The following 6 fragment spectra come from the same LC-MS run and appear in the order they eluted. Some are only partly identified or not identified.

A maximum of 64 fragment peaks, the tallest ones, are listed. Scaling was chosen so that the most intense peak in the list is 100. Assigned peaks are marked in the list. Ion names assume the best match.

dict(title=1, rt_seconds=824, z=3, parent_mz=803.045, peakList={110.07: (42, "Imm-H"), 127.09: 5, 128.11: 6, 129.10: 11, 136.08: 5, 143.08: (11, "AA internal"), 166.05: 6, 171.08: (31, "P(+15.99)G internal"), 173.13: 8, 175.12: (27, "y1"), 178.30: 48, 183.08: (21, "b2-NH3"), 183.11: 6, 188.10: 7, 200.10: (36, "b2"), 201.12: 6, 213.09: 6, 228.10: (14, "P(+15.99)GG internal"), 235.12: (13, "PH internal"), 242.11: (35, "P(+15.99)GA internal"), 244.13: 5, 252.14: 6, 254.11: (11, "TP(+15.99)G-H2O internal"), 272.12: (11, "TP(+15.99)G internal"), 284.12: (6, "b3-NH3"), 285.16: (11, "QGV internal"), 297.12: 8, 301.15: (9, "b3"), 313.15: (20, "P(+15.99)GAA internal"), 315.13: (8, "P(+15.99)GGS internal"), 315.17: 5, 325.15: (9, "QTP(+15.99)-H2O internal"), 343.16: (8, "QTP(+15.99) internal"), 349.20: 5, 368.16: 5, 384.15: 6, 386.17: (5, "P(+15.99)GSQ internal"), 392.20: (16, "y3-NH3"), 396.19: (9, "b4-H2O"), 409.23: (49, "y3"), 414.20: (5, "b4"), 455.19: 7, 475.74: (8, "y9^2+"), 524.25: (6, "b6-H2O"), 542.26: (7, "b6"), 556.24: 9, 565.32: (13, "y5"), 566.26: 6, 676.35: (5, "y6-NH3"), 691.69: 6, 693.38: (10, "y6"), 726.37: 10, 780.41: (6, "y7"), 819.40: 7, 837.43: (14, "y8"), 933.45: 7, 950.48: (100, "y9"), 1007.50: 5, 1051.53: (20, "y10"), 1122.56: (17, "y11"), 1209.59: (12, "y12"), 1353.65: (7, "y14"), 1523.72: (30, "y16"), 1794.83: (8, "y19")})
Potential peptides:
* AQTP(+15.99)GAAP(+15.99)GTP(+15.99)GGSSATP(+15.99)GSQGVPHR - likely

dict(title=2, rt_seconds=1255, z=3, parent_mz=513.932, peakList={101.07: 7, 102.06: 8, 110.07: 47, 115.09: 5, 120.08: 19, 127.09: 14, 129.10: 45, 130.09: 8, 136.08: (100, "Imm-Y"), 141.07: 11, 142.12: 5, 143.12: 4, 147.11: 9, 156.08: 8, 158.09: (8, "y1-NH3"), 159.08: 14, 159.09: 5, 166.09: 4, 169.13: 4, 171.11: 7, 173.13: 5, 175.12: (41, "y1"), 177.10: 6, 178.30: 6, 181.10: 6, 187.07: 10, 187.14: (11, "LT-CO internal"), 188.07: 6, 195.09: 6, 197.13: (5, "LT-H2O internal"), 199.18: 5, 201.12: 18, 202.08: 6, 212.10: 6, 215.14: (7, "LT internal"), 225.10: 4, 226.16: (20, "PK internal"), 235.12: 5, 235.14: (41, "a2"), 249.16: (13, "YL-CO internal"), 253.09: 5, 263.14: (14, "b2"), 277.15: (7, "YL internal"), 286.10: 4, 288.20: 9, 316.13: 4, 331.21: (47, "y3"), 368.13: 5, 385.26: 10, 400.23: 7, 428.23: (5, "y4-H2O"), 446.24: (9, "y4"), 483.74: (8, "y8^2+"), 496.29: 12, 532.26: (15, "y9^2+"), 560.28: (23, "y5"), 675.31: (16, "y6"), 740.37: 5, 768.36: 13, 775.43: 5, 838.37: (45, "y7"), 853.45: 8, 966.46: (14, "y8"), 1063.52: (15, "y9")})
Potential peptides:
* VYLTPKYDNN(+0.98)GVR - confident

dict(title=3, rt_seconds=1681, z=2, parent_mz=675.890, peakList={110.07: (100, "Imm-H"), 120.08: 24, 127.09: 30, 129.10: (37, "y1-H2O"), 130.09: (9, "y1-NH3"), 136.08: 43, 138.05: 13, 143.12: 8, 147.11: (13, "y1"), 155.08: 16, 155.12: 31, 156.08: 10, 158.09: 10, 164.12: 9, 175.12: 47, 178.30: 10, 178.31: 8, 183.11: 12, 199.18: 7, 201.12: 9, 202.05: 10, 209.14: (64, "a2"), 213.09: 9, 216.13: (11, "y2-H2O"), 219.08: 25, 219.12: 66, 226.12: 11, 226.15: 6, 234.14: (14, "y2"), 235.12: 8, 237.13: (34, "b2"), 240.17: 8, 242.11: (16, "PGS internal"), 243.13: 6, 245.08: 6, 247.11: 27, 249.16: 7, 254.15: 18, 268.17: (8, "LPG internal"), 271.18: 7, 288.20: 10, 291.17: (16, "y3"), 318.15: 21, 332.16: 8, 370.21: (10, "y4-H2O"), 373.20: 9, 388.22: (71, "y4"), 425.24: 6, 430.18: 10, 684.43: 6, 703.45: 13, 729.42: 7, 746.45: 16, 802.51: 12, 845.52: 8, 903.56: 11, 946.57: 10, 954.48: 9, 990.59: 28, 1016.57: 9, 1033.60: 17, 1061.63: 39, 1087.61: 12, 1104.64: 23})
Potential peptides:
* HVK(+43.01)IEVTLPGSK - possible

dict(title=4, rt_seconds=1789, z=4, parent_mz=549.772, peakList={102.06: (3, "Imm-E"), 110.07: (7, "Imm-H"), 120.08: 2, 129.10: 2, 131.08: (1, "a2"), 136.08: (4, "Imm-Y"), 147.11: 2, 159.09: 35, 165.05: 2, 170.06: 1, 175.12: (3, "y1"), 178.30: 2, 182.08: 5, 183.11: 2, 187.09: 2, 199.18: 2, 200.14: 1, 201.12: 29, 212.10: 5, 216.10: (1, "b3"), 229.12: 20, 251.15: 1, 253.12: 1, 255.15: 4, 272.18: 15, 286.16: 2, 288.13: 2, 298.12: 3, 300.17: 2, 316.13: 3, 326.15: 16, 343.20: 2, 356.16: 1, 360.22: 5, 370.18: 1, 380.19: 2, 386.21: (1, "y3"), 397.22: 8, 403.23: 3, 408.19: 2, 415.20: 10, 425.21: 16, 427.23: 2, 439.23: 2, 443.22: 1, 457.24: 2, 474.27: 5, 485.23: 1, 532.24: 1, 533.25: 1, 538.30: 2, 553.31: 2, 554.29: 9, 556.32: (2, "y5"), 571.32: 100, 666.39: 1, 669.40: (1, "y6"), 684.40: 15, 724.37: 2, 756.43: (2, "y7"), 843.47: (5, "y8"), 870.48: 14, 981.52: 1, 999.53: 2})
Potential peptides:
* ASGSELHLEEYHSSLGLPNR - probable

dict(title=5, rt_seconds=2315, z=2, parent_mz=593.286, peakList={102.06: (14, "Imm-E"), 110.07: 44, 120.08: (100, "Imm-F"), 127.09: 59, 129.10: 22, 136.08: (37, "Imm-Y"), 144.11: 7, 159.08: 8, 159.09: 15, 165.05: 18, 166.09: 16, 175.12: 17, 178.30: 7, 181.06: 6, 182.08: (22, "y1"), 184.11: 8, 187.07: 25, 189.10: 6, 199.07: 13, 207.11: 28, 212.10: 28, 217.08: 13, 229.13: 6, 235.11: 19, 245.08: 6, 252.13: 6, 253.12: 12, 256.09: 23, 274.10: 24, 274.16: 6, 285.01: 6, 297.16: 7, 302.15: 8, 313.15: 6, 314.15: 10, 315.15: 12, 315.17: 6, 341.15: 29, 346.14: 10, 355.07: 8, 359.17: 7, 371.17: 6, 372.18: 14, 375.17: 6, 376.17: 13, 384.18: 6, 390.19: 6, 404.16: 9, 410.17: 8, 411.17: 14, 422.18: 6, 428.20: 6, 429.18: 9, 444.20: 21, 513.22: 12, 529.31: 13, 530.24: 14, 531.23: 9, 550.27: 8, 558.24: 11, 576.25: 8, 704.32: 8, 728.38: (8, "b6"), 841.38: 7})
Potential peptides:
* KELLEDEFY - possible

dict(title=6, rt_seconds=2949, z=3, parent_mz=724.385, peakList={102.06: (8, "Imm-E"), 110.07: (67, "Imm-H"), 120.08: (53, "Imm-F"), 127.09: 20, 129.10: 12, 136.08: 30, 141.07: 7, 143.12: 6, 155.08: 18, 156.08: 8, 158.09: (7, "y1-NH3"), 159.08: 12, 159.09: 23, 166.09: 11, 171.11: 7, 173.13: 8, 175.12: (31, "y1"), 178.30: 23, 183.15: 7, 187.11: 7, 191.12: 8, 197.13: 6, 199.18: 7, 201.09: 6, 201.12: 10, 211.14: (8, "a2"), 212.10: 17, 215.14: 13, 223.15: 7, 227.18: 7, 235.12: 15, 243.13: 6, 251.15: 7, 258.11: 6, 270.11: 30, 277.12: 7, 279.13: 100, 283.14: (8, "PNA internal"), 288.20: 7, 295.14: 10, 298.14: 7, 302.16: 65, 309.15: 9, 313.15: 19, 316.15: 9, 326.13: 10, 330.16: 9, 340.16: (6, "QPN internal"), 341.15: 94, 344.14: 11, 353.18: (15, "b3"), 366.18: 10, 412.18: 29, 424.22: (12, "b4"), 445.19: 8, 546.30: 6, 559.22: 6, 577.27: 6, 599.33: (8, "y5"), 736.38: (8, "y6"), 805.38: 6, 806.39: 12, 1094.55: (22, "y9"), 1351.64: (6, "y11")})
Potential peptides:
* (+27.99)-IPNAAVLLEQPNFHSHTVR - unlikely

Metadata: The analysed material came from Scylla paramamosain. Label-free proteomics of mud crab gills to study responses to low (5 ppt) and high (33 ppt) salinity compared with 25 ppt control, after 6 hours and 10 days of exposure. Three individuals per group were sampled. The digesting enzyme was trypsin. Tandem mass spectra were obtained on Orbitrap Fusion Lumos by means of HCD fragmentation.